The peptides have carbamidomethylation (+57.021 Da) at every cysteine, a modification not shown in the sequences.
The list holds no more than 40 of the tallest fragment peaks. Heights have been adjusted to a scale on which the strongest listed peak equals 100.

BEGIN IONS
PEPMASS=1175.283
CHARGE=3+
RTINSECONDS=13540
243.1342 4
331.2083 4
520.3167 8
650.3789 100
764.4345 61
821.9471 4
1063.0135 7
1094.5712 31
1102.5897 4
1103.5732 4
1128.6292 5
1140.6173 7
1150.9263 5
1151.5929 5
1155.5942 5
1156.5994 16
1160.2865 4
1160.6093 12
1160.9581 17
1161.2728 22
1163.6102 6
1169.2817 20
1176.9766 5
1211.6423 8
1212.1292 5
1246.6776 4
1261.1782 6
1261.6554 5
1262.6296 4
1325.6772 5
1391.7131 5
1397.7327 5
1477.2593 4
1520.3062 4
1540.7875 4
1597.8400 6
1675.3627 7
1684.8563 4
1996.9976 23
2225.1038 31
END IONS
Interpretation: LELAQYREVAAFAQFGSDLDAATQQLLSRGVR (very likely, 90%)
Modified residues: none | Formula: C155H247N45O49 | Cleavages seen: 10 of 31 | Source protein: ATP synthase F(1) complex subunit alpha, mitochondrial (Atp5f1a, Q03265) | Protein positions: 435-466 | Organism: Mus musculus
Ion assignments: 331.2083 = y3, 650.3789 = y12 2+, 764.4345 = y14 2+, 821.9471 = y15 2+, 1211.6423 = y23 2+, 1261.1782 = y24 2+, 1325.6772 = y25 2+, 1094.5712 = y30 3+, 243.1342 = b2, 1102.5897 = b9, 1391.7131 = b12, 1996.9976 = b18, 2225.1038 = b20, 1675.3627 = b31 2+, 1397.7327 = y13-NH3, 1540.7875 = y28-NH3 2+, 1156.5994 = b10-NH3, 1169.2817 = precursor-H2O 3+

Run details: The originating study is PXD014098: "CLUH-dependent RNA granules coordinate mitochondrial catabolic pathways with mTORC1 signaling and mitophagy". Sample source (organism): Mus musculus. The sample: material: primary hepatocytes; genotype: liver-specific Cluh knockout. Digest: trypsin. Recorded with HCD fragmentation (instrument: Q Exactive).